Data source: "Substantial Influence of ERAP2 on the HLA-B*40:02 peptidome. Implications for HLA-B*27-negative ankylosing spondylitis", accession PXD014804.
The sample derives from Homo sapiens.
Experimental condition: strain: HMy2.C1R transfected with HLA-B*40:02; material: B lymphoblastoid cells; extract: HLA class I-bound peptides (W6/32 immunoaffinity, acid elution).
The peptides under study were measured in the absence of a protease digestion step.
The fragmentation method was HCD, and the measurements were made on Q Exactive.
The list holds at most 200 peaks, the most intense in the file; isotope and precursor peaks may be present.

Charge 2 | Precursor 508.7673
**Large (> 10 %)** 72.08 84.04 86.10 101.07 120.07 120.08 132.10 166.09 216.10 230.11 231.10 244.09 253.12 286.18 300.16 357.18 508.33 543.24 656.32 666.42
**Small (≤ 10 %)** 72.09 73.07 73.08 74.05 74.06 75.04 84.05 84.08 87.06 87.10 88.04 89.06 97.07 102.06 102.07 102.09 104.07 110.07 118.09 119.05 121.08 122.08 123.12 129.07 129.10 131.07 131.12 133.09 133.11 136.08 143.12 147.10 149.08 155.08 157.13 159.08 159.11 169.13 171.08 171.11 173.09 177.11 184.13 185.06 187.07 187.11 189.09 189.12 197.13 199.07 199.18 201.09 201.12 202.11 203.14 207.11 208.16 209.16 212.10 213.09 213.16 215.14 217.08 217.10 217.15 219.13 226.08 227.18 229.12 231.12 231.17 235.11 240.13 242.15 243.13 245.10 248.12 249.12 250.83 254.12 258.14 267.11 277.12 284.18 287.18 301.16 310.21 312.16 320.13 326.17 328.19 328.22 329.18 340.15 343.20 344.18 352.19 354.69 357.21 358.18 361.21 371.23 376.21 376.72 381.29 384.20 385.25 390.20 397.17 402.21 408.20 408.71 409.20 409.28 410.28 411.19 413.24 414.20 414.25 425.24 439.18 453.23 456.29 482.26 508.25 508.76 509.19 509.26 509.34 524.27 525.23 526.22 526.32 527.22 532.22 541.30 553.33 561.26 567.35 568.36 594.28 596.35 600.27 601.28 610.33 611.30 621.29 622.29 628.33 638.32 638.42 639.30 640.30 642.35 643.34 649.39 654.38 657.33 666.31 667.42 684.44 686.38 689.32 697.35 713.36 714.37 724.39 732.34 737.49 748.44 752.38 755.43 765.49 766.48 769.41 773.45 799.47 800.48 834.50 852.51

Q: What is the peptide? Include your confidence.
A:
1. NEIGELLQT, 99%

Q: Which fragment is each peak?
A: 120.07: y1; 248.12: y2; 361.21: y3; 773.45: y7; 244.09: b2; 357.18: b3; 414.20: b4; 543.24: b5; 656.32: b6; 769.41: b7; 102.06: y1-H2O; 230.11: y2-H2O; 231.10: y2-NH3; 343.20: y3-H2O; 344.18: y3-NH3; 642.35: y6-H2O; 755.43: y7-H2O; 226.08: b2-H2O; 340.15: b3-NH3; 397.17: b4-NH3; 525.23: b5-H2O; 526.22: b5-NH3; 638.32: b6-H2O; 639.30: b6-NH3; 752.38: b7-NH3; 87.06: a1; 216.10: a2; 329.18: a3; 628.33: a6; 300.16: internal-EIG; 413.24: internal-IGEL; 74.06: imm(T); 84.04: imm(E-H2O); 86.10: imm(L/I); 101.07: imm(Q); 87.10: imm(L/I)+i; 102.07: imm(Q)+i; 217.10: a2+i; 231.12: y2-H2O+i; 245.10: b2+i; 301.16: internal-EIG+i; 358.18: b3+i; 414.25: internal-IGEL+i; 527.22: b5-NH3+i; 640.30: b6-NH3+i; 643.34: y6-H2O+i; 657.33: b6+i

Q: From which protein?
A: Adenylosuccinate synthetase isozyme 2 (ADSS2, P30520), residues 315 to 323.